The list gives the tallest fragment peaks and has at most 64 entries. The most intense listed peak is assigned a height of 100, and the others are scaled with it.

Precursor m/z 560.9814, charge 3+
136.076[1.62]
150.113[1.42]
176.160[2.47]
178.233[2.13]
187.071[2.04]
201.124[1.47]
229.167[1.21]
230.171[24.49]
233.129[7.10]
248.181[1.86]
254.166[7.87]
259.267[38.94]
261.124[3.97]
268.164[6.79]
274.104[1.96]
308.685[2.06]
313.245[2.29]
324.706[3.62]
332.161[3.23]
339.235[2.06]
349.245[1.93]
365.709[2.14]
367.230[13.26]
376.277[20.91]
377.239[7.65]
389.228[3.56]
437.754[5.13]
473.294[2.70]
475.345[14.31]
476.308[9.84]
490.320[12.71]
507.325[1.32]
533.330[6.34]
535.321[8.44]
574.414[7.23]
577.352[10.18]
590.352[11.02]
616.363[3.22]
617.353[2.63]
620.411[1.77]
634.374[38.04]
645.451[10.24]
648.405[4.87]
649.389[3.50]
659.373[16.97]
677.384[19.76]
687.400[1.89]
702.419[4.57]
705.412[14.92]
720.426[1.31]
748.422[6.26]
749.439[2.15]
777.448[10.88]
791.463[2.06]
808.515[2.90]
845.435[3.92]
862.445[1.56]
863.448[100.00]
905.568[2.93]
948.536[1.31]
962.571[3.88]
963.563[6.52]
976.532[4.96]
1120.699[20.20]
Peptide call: (tmt)-FVGGSADLAGSNK(tmt)
Match probability: 99%
Other possibilities: n/a
Calculated monoisotopic mass: 1679.9248 Da; Precursor mass error: -1.5 ppm; Explained intensity: 60%; Peptide ends: one end was not made by the enzyme
Fragment matches:
187.071: internal AD
230.171: intact tag
274.104: internal SAD
308.685: y4-H2O++
349.245: a1
376.277: y1
377.239: b1
473.294: y2-NH3
476.308: b2
490.320: y2
533.330: b3
577.352: y3
590.352: b4
616.363: y4-H2O
617.353: y4-NH3
634.374: y4
649.389: a5
659.373: b5-H2O
677.384: b5
687.400: y5-H2O
705.412: y5
720.426: a6
748.422: b6
845.435: b7-H2O
863.448: b7
948.536: a8
976.532: b8

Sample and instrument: Source species: Bacillus subtilis PY79. Recorded for this sample: strain: PY79; material: mature spores; extract: high pH reversed-phase peptide fraction; fraction: 5. enzyme=trypsin. Source instrument: Orbitrap Fusion.